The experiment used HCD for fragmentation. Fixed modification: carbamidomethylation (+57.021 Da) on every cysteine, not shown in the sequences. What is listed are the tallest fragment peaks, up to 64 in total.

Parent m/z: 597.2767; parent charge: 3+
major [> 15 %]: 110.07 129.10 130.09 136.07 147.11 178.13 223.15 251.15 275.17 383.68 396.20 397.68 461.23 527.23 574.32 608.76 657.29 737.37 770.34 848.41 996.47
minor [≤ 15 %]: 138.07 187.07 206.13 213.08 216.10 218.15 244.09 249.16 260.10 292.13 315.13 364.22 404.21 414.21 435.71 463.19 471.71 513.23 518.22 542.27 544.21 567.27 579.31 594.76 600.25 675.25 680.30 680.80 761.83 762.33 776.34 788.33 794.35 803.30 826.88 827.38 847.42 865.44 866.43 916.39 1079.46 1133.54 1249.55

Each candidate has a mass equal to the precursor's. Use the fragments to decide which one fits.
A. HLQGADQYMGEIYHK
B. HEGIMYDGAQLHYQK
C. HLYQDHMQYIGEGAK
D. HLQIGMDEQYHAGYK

Candidate C, HLYQDHMQYIGEGAK. Matched ions (b and y): 4 for A, 3 for B, 22 for C and 5 for D.

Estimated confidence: secure, 99%
Assignments:
110.07,imm(H)
129.10,y1-18
130.09,y1-17
136.07,imm(Y)
147.11,y1
187.07,internal GE
216.10,internal QD-28
218.15,y2
223.15,a2
244.09,internal QD
251.15,b2
260.10,internal MQ
275.17,y3
292.13,internal YQ
315.13,internal GEGA
396.20,b3-18
397.68,b6^2
404.21,y4
414.21,b3
461.23,y5
463.19,b7^2
518.22,b8-18^2
527.23,b8^2
542.27,b4
567.27,y10^2
574.32,y6
608.76,b9^2
657.29,b5
680.30,y12-17^2
680.80,y12-17^2 M+1
737.37,y7
761.83,y13-17^2
762.33,y13-17^2 M+1
770.34,y13^2
776.34,b6-18
794.35,b6
826.88,y14^2
827.38,y14^2 M+1
847.42,y8-18
848.41,y8-17
865.44,y8
996.47,y9
1133.54,y10